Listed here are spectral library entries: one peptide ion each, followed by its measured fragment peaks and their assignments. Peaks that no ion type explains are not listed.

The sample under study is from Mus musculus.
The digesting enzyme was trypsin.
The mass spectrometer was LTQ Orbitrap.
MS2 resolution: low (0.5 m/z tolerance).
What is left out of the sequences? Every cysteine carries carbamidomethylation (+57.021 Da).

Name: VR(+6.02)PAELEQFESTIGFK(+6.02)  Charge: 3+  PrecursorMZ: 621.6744
300.32; 0.09 y2
394.22; 0.07 y7(2+)
401.34; 0.26 b7(2+)
465.27; 0.34 b8(2+)
470.43; 0.08 y4
531.95; 0.22 y9(2+)
538.72; 0.60 b9(2+)
603.51; 1.00 b10(2+)
646.72; 0.09 b11(2+)
658.33; 0.38 y6
659.41; 0.21 y6+i
672.49; 0.07 b6
697.65; 0.16 b12(2+)
754.38; 0.25 b13(2+)
782.77; 0.45 b14(2+)
787.48; 0.47 y7
788.37; 0.15 y7+i
801.57; 0.30 y14(2+) or b7
855.81; 0.18 b15(2+)
929.49; 0.11 b8
930.52; 0.08 b8+i
934.40; 0.21 y8
935.56; 0.07 y8+i
Assignment confidence: very strong, 99%

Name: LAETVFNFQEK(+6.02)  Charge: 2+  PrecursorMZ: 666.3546
314.14; 0.04 b3
392.16; 0.02 y3-18
397.16; 0.03 b4-18
410.04; 0.05 y3
415.18; 0.04 b4
486.19; 0.03 a5
496.25; 0.21 b5-18
497.25; 0.03 b5-18+i
514.13; 0.20 b5
557.17; 0.08 y4
574.32; 0.04 y9(2+)
643.24; 0.10 b6-18
644.23; 0.02 b6-18+i
654.09; 0.05 y5-17
657.28; 0.37 p-18(2+)
818.18; 1.00 y6
819.29; 0.10 y6+i
905.38; 0.04 b8-17
917.35; 0.13 y7
918.27; 0.02 y7+i
922.31; 0.02 b8
1018.35; 0.15 y8
1019.35; 0.02 y8+i
Assignment confidence: very strong, 99%